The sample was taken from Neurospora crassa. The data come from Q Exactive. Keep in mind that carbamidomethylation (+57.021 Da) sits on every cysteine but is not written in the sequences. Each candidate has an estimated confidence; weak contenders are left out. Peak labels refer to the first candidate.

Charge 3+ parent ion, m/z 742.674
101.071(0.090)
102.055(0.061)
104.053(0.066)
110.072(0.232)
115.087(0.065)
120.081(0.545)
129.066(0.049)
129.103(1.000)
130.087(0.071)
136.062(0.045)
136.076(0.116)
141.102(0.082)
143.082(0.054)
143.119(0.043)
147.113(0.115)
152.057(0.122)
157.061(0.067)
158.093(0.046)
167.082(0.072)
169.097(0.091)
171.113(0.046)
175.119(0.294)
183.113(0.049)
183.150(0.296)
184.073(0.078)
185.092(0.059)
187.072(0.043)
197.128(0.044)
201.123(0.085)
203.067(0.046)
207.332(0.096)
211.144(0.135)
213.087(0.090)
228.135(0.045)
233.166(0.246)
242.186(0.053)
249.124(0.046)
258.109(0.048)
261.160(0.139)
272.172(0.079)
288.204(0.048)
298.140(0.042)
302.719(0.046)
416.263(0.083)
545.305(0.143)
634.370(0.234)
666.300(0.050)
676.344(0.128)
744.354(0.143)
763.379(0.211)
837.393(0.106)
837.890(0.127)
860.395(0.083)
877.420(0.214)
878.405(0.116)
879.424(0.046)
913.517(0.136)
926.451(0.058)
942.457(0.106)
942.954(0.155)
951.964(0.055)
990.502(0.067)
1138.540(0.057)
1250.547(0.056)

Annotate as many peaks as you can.
- 175.119: y(1)+
- 288.204: y(2)+
- 416.263: y(3)+
- 545.305: y(4)+
- 676.344: y(5)+
- 763.379: y(6)+
- 877.420: y(7)+
- 990.502: y(8)+
- 261.160: b(2)+
- 744.354: b(7)+
- 158.093: y(1)-NH3+
- 860.395: y(7)-NH3+
- 926.451: b(9)-H3PO4+
- 1138.540: b(11)-H3PO4+
- 666.300: b(12)-H2O++
- 233.166: a(2)+
- 228.135: int. GGL
- 101.071: immonium Q
- 102.055: immonium E
- 104.053: immonium M
- 110.072: immonium H
- 120.081: immonium F

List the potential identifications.
IFTMHGGLS(+79.97)PDLNSMEQIR (99%)

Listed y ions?
y1, y2, y3, y4, y5, y6, y7 and y8.

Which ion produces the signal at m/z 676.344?
What appears at m/z 676.344 is y(5)+, namely the last 5 residues (MEQIR), charge 1+.

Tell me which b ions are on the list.
b2 and b7.